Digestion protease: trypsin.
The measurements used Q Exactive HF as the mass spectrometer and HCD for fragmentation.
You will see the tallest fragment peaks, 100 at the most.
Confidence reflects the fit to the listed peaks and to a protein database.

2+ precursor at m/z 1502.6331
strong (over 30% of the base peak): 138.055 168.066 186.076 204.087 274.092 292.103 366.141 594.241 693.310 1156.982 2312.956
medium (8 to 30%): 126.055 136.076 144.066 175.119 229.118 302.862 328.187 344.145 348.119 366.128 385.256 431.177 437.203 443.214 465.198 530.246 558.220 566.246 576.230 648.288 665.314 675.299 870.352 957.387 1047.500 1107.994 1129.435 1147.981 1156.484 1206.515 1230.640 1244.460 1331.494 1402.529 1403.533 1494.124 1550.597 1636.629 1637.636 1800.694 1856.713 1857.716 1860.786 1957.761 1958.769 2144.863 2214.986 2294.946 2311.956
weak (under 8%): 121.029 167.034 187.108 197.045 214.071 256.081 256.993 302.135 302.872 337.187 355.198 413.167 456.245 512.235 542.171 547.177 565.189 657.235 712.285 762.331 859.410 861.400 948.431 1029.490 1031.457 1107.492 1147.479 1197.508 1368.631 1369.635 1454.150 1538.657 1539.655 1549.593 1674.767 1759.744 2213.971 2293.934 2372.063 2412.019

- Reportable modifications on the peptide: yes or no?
  Yes. Reportable: carbamidomethylation on C24 and phosphorylation on S25.

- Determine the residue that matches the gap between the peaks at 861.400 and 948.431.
  The gap comes to 87.031. The residue that fits is serine (S), residue mass 87.032.

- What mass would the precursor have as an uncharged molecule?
  That works out to 3003.252 Da: (m/z − 1.00728) × 2.

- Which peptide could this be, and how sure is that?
  - YSDVEVPASVTGYSFASDGDSGTC(+57.02)S(+79.97)PLR (confidence 98%)

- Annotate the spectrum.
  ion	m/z
y1	175.12
y3	385.26
y5	712.29
y7	870.35
y8	957.39
y10	1129.44
y11	1244.46
y12	1331.49
y13	1402.53
y14	1549.59
y15	1636.63
y17	1856.71
y18	1957.76
y22	2311.96
y22++	1156.48
b3	366.13
b4	465.20
b5	594.24
b6	693.31
b8	861.40
b9	948.43
b10	1047.50
b13	1368.63
y8-H3PO4	859.41
y10-H3PO4	1031.46
y15-H3PO4	1538.66
y22-H3PO4	2213.97
y22-H2O	2293.93
y22-NH3	2294.95
y22-H3PO4++	1107.49
y22-H2O++	1147.48
y23-NH3++	1197.51
b3-H2O	348.12
b5-H2O	576.23
b6-H2O	675.30
b10-H2O	1029.49
a4	437.20
a5	566.25
a6	665.31
prec-NH3++	1494.12
internal SDV	302.14
internal VEV	328.19
internal DVE	344.15
internal VPAS	355.20
internal SDVE	431.18
internal DVEV	443.21
internal PASVT	456.25
Y immonium	136.08
y22-H2O++ iso1	1147.98
b13 iso1	1369.64
y13 iso1	1403.53
y15-H3PO4 iso1	1539.66
y14 iso1	1550.60
y15 iso1	1637.64
y17 iso1	1857.72
y18 iso1	1958.77

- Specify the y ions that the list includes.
  y1, y3, y5, y7, y8, y10, y11, y12, y13, y14, y15, y17, y18 and y22.

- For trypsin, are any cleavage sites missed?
  Missed cleavages: none.

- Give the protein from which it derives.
  Alpha-adducin (ADD1, P35611), residues 407 to 434.